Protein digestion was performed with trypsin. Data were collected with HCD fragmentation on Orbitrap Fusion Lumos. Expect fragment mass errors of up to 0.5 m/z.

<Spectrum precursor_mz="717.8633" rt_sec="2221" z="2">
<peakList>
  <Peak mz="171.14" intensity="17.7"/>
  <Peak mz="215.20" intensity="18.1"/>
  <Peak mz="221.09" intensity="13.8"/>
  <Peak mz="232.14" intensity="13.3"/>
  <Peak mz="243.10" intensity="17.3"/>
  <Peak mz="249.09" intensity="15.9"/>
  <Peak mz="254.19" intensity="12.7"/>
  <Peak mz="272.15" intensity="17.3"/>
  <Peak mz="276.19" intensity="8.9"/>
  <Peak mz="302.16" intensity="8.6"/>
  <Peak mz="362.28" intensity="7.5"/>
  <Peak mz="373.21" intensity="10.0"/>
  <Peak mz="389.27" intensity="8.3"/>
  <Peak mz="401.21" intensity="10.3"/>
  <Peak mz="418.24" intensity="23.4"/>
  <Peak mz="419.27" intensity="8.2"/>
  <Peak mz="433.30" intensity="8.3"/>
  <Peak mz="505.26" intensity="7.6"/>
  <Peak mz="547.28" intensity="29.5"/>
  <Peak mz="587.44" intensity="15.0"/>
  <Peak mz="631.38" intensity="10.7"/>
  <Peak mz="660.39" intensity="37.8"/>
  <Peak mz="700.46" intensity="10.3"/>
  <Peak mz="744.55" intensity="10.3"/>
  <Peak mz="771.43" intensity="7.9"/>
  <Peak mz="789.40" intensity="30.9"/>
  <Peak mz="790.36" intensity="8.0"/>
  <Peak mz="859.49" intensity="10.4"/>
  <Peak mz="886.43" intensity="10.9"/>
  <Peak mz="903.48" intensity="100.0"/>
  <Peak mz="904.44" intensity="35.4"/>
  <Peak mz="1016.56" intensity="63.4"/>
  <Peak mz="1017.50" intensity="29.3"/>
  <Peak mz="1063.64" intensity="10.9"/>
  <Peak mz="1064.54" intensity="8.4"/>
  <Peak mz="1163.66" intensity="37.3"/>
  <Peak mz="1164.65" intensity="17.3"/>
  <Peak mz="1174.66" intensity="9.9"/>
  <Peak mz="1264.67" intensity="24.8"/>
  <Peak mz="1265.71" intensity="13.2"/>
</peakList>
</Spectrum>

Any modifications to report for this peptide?
Negative.

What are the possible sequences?
VATFLNELEGEGR
ID confidence: 99%
Alternative assignments: n/a

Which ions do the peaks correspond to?
y2 at 232.14 | y4 at 418.24 | y5 at 547.28 | y6 at 660.39 | y7 at 789.40 | y8 at 903.48 | y9 at 1016.56 | y10 at 1163.66 | y11 at 1264.67 | b2 at 171.14 | b3 at 272.15 | b4 at 419.27 | y2-NH3 at 215.20 | y7-H2O at 771.43 | y8-NH3 at 886.43 | b3-H2O at 254.19 | b4-H2O or y4-NH3 at 401.21 | y7 13C at 790.36 | y8 13C at 904.44 | y10 13C at 1164.65 | y11 13C at 1265.71

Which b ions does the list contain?
b2, b3 and b4.

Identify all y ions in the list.
y2, y4, y5, y6, y7, y8, y9, y10 and y11.

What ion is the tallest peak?
The peak at m/z 903.48 comes from y8, that is, the last 8 residues (NELEGEGR), charge 1+.

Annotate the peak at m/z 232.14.
That peak, m/z 232.14, is y2: the last 2 residues (GR), charge 1+.